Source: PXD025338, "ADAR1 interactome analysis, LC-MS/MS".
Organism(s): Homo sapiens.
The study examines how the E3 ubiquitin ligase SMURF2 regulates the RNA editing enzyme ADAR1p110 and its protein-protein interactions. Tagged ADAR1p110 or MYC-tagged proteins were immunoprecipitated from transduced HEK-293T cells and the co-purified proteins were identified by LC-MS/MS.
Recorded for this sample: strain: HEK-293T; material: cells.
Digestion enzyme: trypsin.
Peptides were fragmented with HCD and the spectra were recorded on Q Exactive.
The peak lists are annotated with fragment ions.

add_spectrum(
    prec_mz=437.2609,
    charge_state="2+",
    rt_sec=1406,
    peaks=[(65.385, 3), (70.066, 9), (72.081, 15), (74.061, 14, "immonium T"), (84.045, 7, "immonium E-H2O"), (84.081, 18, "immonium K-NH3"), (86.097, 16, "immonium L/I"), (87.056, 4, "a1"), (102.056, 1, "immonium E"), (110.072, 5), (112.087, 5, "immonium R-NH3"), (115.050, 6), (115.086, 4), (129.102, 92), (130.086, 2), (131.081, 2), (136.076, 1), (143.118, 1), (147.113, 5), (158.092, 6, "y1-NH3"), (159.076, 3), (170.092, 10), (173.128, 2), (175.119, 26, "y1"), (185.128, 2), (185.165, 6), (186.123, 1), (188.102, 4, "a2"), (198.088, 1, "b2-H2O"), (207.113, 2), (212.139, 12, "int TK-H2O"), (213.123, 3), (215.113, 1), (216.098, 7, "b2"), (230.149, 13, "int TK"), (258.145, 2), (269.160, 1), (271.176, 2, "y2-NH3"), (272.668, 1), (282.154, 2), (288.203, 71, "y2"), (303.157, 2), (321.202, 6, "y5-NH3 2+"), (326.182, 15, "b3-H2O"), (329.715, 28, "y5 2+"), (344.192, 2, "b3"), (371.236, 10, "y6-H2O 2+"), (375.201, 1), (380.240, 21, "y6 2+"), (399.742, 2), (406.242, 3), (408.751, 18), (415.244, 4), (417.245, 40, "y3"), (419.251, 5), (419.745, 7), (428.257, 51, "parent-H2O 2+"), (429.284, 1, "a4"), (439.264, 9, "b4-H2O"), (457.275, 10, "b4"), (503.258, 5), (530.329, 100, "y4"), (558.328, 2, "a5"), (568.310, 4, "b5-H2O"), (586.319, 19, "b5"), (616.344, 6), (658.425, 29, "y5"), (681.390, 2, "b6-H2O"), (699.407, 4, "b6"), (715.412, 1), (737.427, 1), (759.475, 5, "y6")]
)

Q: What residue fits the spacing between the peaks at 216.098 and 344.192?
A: The difference is 128.094, which corresponds to lysine (K), residue mass 128.095.

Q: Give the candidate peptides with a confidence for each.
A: NTKLELR (99%)

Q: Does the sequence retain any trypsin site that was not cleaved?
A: Cleavage did not occur after K3; the total is 1.